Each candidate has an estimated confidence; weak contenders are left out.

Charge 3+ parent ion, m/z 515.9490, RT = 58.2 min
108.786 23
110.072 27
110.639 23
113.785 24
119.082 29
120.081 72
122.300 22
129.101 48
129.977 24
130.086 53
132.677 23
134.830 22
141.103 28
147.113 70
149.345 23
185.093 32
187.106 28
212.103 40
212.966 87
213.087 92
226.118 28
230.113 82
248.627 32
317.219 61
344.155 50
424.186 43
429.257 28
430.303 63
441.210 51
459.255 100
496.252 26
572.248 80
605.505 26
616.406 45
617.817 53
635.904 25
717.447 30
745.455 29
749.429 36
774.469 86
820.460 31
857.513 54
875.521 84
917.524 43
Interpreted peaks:
129.101 y1-H2O
130.086 y1-NH3
147.113 y1
187.106 SV internal
212.103 b2-H2O
213.087 b2-NH3
230.113 b2
317.219 y3
344.155 b3
424.186 b4-NH3
429.257 y9-H2O^2
430.303 y4
441.210 b4
572.248 b5
616.406 y6
717.447 y7
774.469 y8
857.513 y9-H2O
875.521 y9
Peptide: TQNPMVTGTSVLGLK
Probability: 0.99
Modified residues: none
Formula: C66H116N18O22S
Calculated mass: 1544.8232 Da
Share of listed intensity explained: 55%
Bonds covered: 11 of 14
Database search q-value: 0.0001
Stretches of unproven order: T1-Q2, S10-V11, G13-L14

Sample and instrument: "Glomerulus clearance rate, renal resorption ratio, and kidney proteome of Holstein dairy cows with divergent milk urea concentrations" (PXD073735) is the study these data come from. Species sampled: Bos taurus. Sample conditions: strain: German Holstein; material: kidney cortex and medulla; medium: total mixed ration, 15% crude protein. Digestion enzyme: trypsin. The mass spectrometer was Q Exactive HF.